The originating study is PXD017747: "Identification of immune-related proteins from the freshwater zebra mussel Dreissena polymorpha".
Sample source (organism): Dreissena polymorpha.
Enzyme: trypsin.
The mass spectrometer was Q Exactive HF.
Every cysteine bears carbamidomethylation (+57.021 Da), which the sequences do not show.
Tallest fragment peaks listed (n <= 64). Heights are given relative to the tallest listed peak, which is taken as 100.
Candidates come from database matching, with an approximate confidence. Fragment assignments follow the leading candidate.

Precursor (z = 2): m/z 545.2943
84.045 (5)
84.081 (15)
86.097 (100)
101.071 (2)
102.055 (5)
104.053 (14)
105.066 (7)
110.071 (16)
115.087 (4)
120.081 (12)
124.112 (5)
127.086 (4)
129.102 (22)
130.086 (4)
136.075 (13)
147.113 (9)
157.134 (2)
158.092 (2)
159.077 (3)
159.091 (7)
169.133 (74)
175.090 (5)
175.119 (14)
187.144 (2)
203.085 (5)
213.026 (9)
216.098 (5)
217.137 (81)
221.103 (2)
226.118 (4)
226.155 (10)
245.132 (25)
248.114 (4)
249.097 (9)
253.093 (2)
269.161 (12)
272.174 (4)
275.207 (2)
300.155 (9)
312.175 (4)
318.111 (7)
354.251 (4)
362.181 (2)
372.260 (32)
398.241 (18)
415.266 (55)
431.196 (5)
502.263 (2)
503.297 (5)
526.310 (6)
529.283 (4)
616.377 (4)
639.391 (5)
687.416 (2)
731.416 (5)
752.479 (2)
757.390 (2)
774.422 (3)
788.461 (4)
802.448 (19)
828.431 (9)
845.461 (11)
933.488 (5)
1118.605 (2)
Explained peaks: none
Interpretation: no peptide assigned
Precursor neutral mass: 1088.574 Da